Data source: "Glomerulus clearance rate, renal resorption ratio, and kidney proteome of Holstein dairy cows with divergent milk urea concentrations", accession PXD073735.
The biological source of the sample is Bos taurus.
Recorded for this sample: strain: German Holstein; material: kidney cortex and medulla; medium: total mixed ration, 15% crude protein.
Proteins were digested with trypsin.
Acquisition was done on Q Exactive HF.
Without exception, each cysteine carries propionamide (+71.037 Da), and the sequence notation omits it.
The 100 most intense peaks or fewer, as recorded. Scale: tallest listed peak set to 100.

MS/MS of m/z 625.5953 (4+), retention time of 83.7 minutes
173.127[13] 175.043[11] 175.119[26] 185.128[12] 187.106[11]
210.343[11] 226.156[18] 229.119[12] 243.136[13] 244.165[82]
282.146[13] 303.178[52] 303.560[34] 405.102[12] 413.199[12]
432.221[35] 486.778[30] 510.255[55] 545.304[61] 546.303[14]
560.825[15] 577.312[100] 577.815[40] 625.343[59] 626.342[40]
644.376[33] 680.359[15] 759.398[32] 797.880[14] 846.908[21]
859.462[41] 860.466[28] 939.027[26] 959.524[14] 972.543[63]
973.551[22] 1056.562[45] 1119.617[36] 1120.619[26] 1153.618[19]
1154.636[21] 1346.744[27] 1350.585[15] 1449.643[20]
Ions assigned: 175.12 y(1), 303.18 y(2), 432.22 y(3), 545.30 y(4), 644.38 y(5), 759.40 y(6), 1056.56 y(9), 1153.62 y(10), 577.31 y(10)++, 859.46 b(7), 972.54 b(8), 486.78 b(8)++, 1119.62 b(9), 1346.74 b(11), 229.12 internal DL, 243.14 internal LE, 282.15 internal PPS, 413.20 internal PSLD, 510.26 internal PPSLD, 546.30 y(4) iso1, 577.82 y(10)++ iso1, 860.47 b(7) iso1, 973.55 b(8) iso1, 1120.62 b(9) iso1
Rank 1: TDLRPIYIFVQPPSLDVLEQR 0.99
Modified residues: none
Elemental formula: C115H183N29O33
Calculated monoisotopic mass: 2498.3533 Da
Precursor error: -0.5 ppm
Intensity explained: 64%
Taxon: Bos taurus
Observed mass: 2498.352 Da
Stretches of unproven order: T1-Y7, V10-Q11, P13-L15